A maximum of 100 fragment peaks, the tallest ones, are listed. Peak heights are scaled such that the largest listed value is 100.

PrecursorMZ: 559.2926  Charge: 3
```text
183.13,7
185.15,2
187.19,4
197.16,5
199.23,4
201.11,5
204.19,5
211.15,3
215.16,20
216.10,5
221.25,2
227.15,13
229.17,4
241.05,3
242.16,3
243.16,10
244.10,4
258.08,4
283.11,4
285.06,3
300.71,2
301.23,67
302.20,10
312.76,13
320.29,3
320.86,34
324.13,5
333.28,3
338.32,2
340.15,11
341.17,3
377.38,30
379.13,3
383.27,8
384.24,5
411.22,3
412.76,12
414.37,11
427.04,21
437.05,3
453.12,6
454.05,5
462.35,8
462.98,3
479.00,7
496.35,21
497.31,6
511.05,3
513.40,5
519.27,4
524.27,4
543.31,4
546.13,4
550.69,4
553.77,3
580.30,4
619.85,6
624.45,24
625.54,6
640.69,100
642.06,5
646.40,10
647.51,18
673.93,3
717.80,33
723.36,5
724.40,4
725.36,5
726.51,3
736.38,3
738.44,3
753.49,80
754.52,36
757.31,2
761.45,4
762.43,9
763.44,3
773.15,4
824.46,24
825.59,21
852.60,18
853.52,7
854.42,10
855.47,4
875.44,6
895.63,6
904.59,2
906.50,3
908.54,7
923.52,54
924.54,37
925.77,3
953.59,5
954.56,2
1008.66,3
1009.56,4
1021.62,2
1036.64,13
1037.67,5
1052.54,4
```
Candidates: unidentified

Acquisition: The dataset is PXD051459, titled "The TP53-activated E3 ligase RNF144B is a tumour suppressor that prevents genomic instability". The sample was prepared from Mus musculus. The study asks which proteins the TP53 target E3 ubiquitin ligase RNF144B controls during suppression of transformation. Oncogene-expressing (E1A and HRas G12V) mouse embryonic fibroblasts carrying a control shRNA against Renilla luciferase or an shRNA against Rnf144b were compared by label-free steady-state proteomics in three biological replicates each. Protease used: trypsin. Fragmentation by HCD; spectra measured on Orbitrap Eclipse. MS2 resolution: low (0.5 m/z tolerance).